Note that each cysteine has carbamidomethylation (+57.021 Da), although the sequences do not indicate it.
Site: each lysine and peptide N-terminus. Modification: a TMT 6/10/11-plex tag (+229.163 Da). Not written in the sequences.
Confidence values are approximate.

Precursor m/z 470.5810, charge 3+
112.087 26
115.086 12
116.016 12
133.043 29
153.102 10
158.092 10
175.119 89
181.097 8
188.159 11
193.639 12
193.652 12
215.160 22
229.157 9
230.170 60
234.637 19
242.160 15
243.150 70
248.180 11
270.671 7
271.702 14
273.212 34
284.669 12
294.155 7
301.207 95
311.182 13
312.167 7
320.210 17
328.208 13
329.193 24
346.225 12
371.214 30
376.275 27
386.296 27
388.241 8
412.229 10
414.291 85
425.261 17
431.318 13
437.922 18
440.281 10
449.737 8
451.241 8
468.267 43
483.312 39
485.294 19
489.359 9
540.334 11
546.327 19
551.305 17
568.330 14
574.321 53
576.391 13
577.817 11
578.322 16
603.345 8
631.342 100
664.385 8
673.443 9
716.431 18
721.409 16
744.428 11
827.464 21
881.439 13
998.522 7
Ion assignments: y1 +R = 175.12 | y3 +GR = 388.24 | y4 +P = 485.29 | y4++ = 243.15 | b1 +A = 301.21 | b2 +I = 414.29 | b3 +C = 574.32 | b4 +G = 631.34 | b5 +L = 744.43 | y1-NH3 = 158.09 | y3-NH3 = 371.21 | y4-NH3 = 468.27 | y4-NH3++ = 234.64 | y5-H3PO4 = 568.33 | y5-H3PO4++ = 284.67 | y8-H3PO4++ = 449.74 | b6-H3PO4 = 827.46 | a1 = 273.21 | a2 = 386.30 | a3 = 546.33 | a4 = 603.35 | a5 = 716.43 | prec-H3PO4+++ = 437.92 | internal PGR = 311.18 | immonium R-NH3 = 112.09 | immonium C(cam) = 133.04 | cleaved tag = 230.17
Rank 1: AICGLT(ph)PGRR [0.99]
Formula: C53[13C]4H102N18[15N]O18PS | Error: -0.1 ppm | Explained intensity: 66% | Protein's organism: Homo sapiens | Order not shown by the fragments: G8-R9

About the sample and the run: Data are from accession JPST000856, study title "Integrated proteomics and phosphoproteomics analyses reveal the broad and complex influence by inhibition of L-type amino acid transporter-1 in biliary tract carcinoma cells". The origin of the sample is Homo sapiens. Recorded for this sample: strain: KKU-100; material: biliary tract cancer cells; extract: IMAC phosphopeptide enrichment. Cleavage enzyme: trypsin. The instrument was Q Exactive.